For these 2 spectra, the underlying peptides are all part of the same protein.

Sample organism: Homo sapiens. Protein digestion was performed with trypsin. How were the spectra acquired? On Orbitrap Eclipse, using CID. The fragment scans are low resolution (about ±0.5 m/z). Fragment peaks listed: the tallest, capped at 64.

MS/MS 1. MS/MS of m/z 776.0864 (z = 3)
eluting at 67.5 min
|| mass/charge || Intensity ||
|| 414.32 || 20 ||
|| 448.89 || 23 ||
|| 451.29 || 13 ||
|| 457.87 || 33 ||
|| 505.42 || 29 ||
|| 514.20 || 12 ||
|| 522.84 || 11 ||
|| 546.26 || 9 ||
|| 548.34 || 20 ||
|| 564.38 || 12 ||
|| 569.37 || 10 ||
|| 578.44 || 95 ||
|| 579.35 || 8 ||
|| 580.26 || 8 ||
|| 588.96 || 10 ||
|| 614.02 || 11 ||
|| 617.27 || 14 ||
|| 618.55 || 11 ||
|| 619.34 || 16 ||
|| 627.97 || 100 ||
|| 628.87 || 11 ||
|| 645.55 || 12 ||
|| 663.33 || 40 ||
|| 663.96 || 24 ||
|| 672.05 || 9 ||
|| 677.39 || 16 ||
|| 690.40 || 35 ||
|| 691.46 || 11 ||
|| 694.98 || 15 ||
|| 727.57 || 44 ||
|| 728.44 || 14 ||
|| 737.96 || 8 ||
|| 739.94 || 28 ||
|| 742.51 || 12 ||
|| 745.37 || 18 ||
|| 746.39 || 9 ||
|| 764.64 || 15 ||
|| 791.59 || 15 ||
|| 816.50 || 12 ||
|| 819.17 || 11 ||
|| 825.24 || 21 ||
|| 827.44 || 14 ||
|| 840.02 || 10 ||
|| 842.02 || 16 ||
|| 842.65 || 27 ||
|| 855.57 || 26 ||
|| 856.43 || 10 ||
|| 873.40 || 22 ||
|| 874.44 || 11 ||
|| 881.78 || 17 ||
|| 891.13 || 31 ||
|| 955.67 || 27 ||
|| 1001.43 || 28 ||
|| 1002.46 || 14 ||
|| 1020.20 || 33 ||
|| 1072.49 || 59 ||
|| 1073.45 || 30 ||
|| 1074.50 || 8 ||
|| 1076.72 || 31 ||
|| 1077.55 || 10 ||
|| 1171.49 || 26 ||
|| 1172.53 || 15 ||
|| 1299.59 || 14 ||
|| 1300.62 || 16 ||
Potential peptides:
  (tmtpro)-SNLAHSLQVAQQQAEELR | firm
Assigned peaks: y4 at 546.26; y5 +A at 617.27; y6 +Q at 745.37; y7 +Q at 873.40; y8 +Q at 1001.43; y9 +A at 1072.49; y10 +V at 1171.49; y11 +Q at 1299.59; y14++ +HSL at 819.17; b3 +(tmtpro)-SNL at 619.34; b4 +A at 690.40; b5 +H at 827.44; b5++ at 414.32; b6++ +S at 457.87; b8++ +LQ at 578.44; b9++ +V at 627.97; b10++ +A at 663.33; b11++ +Q at 727.57; b12++ +Q at 791.59; b13++ +Q at 855.57; b14++ +A at 891.13; b15++ +E at 955.67; b16++ +E at 1020.20; b17++ +L at 1076.72; b4 isotope at 691.46; y6 isotope at 746.39; y7 isotope at 874.44; y8 isotope at 1002.46; y9 isotope at 1073.45; y10 isotope at 1172.53

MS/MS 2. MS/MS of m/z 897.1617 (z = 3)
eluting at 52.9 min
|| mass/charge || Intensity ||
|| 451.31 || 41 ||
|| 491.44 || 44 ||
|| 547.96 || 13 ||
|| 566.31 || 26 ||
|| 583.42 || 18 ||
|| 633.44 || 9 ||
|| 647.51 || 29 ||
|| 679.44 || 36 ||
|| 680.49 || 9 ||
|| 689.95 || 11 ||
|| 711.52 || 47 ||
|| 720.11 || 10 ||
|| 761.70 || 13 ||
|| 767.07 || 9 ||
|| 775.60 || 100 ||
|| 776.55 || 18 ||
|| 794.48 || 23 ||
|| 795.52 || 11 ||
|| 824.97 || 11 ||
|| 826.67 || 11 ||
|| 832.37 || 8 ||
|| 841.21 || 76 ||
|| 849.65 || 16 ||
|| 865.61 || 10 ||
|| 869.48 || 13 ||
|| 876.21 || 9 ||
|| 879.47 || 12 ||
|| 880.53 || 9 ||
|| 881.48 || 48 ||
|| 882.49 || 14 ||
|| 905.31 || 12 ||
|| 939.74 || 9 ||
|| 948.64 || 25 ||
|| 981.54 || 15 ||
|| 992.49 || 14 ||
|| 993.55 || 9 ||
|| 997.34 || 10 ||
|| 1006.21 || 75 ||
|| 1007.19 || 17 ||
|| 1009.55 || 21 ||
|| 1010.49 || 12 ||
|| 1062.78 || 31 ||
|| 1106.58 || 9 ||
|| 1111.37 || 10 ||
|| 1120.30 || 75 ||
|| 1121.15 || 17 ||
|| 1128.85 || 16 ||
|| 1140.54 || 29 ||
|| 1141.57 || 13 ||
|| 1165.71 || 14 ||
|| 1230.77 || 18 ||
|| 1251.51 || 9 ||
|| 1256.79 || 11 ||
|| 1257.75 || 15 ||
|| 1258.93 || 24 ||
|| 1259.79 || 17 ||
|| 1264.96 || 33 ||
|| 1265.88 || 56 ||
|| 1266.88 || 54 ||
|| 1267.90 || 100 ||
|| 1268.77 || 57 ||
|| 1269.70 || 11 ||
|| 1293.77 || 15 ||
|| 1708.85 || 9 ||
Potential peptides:
  (tmtpro)-EK(tmtpro)DLAQQQMQSDLDK(tmtpro) | firm
Assigned peaks: y1 +K(tmtpro) at 451.31; y2 +D at 566.31; y3 +L at 679.44; y4 +D at 794.48; y5 +S at 881.48; y6 +Q at 1009.55; y7 +M at 1140.54; y12 at 1708.85; y14++ +K(tmtpro)D at 1128.85; b3 +(tmtpro)-EK(tmtpro)D at 981.54; b3++ at 491.44; b4++ +L at 547.96; b5 +A at 1165.71; b5++ at 583.42; b6 +Q at 1293.77; b6++ at 647.51; b7++ +Q at 711.52; b8++ +Q at 775.60; b9++ +M at 841.21; b10++ +Q at 905.31; b11++ +S at 948.64; b12++ +D at 1006.21; b13++ +L at 1062.78; b14++ +D at 1120.30; y6-NH3 at 992.49; y9-H2O++ at 689.95; b11-H2O++ at 939.74; y3 isotope at 680.49; y4 isotope at 795.52; y5 isotope at 882.49; y6-NH3 isotope at 993.55; y6 isotope at 1010.49; y7 isotope at 1141.57

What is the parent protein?
Rootletin (CROCC, Q5TZA2).